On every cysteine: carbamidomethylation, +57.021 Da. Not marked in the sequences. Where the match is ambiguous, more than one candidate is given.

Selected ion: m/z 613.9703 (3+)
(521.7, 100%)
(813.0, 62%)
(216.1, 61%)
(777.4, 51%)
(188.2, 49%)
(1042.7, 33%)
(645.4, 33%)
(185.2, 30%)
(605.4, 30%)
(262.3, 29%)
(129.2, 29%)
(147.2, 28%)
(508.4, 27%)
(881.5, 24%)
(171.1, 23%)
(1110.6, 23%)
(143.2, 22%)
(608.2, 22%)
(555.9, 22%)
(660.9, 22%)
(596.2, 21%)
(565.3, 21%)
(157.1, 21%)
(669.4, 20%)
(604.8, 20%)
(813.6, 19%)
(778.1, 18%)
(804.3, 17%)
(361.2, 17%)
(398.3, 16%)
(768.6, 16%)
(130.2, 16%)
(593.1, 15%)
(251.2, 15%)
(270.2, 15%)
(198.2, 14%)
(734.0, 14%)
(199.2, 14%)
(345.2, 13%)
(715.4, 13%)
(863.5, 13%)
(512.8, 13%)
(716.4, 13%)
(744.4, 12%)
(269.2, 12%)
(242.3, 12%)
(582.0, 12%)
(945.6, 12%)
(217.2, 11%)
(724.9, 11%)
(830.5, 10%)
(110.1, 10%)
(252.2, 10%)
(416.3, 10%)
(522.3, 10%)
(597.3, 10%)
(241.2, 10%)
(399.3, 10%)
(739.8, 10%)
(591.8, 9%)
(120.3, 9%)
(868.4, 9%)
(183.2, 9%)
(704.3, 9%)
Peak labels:
mz,ion
147.2,y1+
262.3,y2+
361.2,y3+
508.4,y4+
645.4,y5+
744.4,y6+
881.5,y7+
1110.6,y9+
555.9,y9++
605.4,y10++
669.4,y11++
734.0,y12++
777.4,y13++
813.0,y14++
216.1,b2+
416.3,b8++
129.2,y1-H2O+
198.2,b2-H2O+
269.2,b3-H2O+
270.2,b3-NH3+
188.2,a2+
863.5,y15++ or y7-H2O+
608.2,precursor-H2O+++
110.1,immonium H
120.3,immonium F
Top candidate: NTASEQVTQHVHFVDK [almost certain]
Modified residues: none | Formula: C79H122N24O27 | Monoisotopic mass: 1838.8911 Da | Precursor error: -1.1 ppm | Share of listed intensity explained: 49% | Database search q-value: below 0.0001 | Residues whose order the peaks leave open: N1-T2

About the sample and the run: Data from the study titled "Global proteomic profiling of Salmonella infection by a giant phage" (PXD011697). Experimental condition: organism: Salmonella enterica serovar Typhimurium; material: cells; medium: M9CA medium with glucose. Proteolysis was carried out with trypsin. Note that the instrument was Orbitrap Fusion Lumos. Expect fragment mass errors of up to 0.5 m/z.